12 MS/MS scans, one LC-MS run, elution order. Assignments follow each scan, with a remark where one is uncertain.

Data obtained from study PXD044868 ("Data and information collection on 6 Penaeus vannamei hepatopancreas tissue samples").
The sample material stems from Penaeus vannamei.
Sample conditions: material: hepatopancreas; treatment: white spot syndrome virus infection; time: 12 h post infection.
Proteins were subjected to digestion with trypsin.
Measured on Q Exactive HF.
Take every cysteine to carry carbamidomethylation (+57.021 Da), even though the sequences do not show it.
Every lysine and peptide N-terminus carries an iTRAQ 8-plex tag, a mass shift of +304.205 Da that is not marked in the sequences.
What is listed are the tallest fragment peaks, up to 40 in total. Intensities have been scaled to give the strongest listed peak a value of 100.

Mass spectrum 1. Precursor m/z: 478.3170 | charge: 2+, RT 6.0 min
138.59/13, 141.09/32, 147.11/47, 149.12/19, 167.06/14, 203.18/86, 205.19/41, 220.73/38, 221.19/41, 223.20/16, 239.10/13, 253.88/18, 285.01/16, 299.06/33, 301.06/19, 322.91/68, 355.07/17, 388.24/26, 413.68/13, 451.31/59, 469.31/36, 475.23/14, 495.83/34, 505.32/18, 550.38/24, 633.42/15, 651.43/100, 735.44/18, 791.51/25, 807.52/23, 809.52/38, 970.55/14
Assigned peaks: nothing assigned
Likeliest peptide: no reliable match
Precursor neutral mass: 954.619 Da

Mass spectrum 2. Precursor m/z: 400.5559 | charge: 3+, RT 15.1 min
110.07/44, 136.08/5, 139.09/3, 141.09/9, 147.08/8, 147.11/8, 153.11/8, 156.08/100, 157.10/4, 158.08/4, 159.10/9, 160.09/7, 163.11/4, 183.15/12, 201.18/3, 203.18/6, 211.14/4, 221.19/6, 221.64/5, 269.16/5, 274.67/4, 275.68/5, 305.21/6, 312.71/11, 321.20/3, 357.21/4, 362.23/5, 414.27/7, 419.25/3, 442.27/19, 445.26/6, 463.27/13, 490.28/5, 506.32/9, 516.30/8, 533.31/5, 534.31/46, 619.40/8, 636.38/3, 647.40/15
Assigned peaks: nothing assigned
Likeliest peptide: unknown
Precursor neutral mass: 1198.646 Da

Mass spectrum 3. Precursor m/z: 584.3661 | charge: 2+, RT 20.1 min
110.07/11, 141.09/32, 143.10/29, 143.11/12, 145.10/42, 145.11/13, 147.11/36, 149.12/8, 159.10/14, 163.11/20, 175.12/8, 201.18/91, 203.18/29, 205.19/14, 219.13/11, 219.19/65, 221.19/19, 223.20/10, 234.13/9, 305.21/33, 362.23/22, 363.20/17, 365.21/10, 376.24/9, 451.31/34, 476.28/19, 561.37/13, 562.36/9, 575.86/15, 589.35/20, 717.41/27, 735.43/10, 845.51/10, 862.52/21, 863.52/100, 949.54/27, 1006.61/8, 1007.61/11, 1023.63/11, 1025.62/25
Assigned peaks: b1 (362.23), y1 (451.31), y3-H2O (561.37), y3-NH3 (562.36), precursor-NH3 2+ (575.86), b4 (589.35), b6 (717.41)
Likeliest peptide: GIGGAGK, toss-up
Precursor neutral mass: 1166.718 Da

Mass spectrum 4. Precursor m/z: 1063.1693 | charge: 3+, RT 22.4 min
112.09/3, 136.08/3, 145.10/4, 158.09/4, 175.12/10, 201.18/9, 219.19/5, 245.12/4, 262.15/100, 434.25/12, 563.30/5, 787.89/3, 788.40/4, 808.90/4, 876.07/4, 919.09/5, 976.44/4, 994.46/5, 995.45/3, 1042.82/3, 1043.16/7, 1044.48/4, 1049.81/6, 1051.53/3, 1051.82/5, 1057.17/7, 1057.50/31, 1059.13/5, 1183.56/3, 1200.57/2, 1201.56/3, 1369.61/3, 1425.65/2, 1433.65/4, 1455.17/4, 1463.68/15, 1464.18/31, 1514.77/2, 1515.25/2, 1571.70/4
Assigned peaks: immonium R-NH3 (112.09), immonium Y (136.08), y1-NH3 (158.09), y1 (175.12), y2-NH3 (245.12), y2 (262.15), b1 (434.25), b2 (563.30), b11 2+ (808.90), y18 2+ (994.46), b7 (1044.48), precursor-H2O 3+ (1057.17), precursor-NH3 3+ (1057.50), b8-NH3 (1183.56), b8 (1200.57), b20-NH3 2+ (1201.56), b24-NH3 2+ (1455.17), b24 2+ (1463.68), b24 2+ iso1 (1464.18), y15 (1571.70)
Likeliest peptide: EESSSGYRPYRPTSGGSSTQYTQDSR, very likely
Theoretical neutral mass: 3186.4757 Da
Matched intensity: 76%
Precursor neutral mass: 3186.486 Da
Order not shown by the fragments: S3-Y7, P9-R11, P12-D24

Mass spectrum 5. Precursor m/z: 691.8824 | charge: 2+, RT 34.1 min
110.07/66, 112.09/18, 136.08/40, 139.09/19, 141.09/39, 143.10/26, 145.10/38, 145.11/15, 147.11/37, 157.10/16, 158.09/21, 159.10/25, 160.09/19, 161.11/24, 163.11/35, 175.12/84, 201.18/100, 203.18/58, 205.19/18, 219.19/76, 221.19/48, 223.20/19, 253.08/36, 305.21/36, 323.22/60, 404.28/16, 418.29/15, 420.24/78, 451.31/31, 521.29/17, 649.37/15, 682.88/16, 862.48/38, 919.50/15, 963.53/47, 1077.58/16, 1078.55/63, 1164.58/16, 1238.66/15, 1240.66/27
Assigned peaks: immonium R-NH3 (112.09), immonium Y (136.08), y1-NH3 (158.09), y1 (175.12), b1 (420.24), b2 (521.29), precursor-H2O 2+ (682.88), y8 (862.48), y9 (963.53)
Likeliest peptide: DTPLYLSGGR, toss-up
Precursor neutral mass: 1381.750 Da

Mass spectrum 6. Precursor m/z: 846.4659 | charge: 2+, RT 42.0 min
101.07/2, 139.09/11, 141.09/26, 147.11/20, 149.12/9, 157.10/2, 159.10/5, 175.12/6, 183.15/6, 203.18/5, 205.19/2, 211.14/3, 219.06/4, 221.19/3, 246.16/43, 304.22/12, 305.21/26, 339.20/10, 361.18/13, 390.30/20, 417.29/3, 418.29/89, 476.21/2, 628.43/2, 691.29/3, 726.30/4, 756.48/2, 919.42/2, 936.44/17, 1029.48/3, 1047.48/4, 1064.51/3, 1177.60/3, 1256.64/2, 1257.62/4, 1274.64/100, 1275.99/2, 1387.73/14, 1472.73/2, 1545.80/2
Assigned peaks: immonium Q (101.07), y1 (175.12), internal PI-CO (183.15), internal PI (211.14), y2 (246.16), internal PIQ (339.20), y3 (361.18), a1 (390.30), b1 (418.29), y4 (476.21), b3 (628.43), internal PISYDD (691.29), y6 (726.30), b4 (756.48), y8-NH3 (919.42), y8 (936.44), y9-NH3 (1047.48), y9 (1064.51), y10 (1177.60), y11-H2O (1256.64), y11-NH3 (1257.62), y11 (1274.64)
Likeliest peptide: IPIQPISYDDAR, near certain
Theoretical neutral mass: 1690.9197 Da
Matched intensity: 69%
Precursor neutral mass: 1690.917 Da
Order not shown by the fragments: P5-I6, S7-Y8

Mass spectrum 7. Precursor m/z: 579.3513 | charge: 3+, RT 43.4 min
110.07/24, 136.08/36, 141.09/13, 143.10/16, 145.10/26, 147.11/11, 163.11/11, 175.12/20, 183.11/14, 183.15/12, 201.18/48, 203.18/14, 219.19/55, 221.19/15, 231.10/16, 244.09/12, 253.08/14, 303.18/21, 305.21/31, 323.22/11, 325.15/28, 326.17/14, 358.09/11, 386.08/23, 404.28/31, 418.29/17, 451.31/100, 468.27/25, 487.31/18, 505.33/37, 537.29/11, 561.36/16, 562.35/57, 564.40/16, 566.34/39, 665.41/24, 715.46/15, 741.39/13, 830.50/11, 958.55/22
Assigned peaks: internal PID (326.17), b1 (404.28), y1 (451.31), b2-H2O (487.31), b2 (505.33), y2 (566.34), y3 (665.41), b4 (715.46), b6 (958.55)
Likeliest peptide: VTPIDQLVDK, near certain
Theoretical neutral mass: 1735.0341 Da
Matched intensity: 32%
Precursor neutral mass: 1735.032 Da
Order not shown by the fragments: P3-I4, D5-Q6

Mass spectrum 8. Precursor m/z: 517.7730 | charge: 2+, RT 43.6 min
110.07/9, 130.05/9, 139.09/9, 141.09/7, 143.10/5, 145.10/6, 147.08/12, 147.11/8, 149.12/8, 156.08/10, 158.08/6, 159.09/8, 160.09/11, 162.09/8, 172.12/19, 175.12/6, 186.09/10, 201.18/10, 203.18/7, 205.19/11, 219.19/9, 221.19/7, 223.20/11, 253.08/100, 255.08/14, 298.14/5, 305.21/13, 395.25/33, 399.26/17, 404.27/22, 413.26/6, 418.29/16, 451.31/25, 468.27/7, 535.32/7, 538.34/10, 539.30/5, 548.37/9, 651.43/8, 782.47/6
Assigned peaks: nothing assigned
Likeliest peptide: unknown
Precursor neutral mass: 1033.531 Da

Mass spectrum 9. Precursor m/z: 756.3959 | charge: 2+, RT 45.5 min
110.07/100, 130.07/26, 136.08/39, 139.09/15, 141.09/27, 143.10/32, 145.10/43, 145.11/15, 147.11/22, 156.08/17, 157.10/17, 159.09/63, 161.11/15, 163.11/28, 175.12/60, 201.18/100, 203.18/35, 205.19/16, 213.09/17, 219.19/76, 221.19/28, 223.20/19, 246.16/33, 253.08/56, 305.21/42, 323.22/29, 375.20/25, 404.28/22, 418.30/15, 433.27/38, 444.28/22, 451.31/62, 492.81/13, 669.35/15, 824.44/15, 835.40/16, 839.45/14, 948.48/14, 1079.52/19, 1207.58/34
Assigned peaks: y1 (175.12), y2 (246.16), y3 (375.20), b1 (433.27), y7 (835.40), y8 (948.48), y9 (1079.52)
Likeliest peptide: QMITMLDEAR, very likely
Theoretical neutral mass: 1510.7790 Da
Matched intensity: 16%
Precursor neutral mass: 1510.777 Da
Order not shown by the fragments: T4-D7

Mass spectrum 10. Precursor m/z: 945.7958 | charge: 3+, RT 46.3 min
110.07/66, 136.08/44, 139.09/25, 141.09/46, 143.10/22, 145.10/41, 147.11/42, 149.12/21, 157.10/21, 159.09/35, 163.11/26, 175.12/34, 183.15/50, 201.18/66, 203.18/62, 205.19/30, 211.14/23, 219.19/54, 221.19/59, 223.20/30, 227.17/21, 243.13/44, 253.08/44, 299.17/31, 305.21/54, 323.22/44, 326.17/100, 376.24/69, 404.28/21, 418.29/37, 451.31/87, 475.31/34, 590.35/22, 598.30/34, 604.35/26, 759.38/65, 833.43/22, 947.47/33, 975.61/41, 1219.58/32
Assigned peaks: immonium H (110.07), immonium W (159.09), y1 (175.12), b1 (376.24)
Likeliest peptide: ASSDEWSALGMHANM[Oxidation]SGPLLVEGR, long shot; alternatively ASSDEWSALGM[Oxidation]HANMSGPLLVEGR, long shot
Precursor neutral mass: 2834.366 Da

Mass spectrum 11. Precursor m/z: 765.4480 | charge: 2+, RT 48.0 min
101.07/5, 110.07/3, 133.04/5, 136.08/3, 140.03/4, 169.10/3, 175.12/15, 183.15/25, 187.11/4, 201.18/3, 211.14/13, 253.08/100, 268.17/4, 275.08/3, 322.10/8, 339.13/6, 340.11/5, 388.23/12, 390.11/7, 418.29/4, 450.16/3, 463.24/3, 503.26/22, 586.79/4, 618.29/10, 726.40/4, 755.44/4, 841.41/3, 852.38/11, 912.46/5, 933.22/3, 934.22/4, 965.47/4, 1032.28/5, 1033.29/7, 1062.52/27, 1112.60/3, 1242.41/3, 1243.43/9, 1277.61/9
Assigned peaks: y1 (175.12), b1 (418.29), y7 (755.44), y10 (1112.60)
Likeliest peptide: ILEDGVVPLDR, toss-up
Precursor neutral mass: 1528.881 Da

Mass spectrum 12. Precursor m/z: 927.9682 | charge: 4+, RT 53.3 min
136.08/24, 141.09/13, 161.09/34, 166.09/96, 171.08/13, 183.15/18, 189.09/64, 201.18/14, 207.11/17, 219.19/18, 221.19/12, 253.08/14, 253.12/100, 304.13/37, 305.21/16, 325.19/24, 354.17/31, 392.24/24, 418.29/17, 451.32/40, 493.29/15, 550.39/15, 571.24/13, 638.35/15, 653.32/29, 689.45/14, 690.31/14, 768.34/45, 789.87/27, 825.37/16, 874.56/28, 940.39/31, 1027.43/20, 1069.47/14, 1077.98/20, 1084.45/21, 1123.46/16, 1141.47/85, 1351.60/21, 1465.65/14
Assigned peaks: immonium Y (136.08), b1 (418.29), y1 (451.32), y2 (550.39), b4 (689.45), y5 (874.56)
Likeliest peptide: LGTITQDGNADVYSYDEDDMVLDPNLVK, toss-up
Precursor neutral mass: 3707.844 Da